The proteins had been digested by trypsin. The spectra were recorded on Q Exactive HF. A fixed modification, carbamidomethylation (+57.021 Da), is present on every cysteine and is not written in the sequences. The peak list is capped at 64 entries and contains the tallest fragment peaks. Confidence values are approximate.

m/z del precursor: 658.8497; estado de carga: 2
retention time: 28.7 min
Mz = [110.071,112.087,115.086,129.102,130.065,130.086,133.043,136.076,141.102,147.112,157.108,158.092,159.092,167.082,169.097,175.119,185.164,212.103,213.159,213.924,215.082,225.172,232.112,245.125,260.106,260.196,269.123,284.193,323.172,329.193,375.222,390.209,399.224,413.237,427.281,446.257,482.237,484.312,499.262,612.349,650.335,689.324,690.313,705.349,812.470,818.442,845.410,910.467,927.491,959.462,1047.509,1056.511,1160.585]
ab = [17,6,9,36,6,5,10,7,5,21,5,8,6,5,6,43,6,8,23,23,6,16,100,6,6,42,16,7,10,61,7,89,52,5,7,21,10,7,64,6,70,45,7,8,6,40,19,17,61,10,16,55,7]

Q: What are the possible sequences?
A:
1) RINDITVDQSR: 0.99

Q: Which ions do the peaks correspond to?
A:
imm R-NH3	112.087
y1-H2O	157.108
y1-NH3	158.092
y1	175.119
y2-NH3	245.125
y3	390.209
b4-NH3	482.237
b4	499.262
b5	612.349
p-NH3(2+)	650.335
y6	705.349
b7	812.470
y7	818.442
b8-NH3	910.467
b8	927.491
y9	1047.509
y10	1160.585

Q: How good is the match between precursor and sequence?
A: Calculation gives m/z 658.8495, hence an error of +0.3 ppm.

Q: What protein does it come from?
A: C-type lectin domain-containing protein (DPMN_100969, A0A9D4R7X0), residues 147 to 157; number of other genes with the same peptide: 1.

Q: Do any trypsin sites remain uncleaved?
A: 1 found, after R1.

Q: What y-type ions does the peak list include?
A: y1, y3, y6, y7, y9 and y10.